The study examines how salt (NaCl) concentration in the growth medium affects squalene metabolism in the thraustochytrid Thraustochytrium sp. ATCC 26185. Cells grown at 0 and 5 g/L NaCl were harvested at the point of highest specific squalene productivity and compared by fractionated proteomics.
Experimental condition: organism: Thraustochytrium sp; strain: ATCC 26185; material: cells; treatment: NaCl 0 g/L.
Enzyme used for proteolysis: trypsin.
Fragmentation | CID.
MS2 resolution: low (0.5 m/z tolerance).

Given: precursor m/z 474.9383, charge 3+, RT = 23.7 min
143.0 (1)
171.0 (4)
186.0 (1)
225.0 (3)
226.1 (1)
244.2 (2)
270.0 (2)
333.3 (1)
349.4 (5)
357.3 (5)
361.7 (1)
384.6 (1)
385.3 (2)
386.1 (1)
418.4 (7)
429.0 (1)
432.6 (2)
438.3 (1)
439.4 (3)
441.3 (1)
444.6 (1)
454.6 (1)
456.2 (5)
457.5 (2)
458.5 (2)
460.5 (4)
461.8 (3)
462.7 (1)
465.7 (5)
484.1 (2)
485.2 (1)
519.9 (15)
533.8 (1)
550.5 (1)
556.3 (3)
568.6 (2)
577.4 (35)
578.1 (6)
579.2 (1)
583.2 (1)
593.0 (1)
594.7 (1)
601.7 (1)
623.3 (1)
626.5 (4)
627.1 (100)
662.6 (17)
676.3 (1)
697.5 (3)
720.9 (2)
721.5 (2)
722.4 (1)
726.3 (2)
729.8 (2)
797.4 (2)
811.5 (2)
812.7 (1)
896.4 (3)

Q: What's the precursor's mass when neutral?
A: Take the m/z, subtract 1.00728, multiply what remains by 3, and you get 1421.793 Da.

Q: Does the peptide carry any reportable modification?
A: Negative.

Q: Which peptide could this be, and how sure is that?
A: VAVDVKNPQDLPK
Confidence: 0.99

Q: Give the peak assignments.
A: 627.1 y11^2+, 577.4 y10^2+, 662.6 y12^2+, 519.9 y9^2+, 418.4 y11^3+, 357.3 y3, 349.4 y6^2+, 697.5 y6, 484.1 b5

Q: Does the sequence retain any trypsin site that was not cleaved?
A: Yes; the enzyme missed 1, after K6.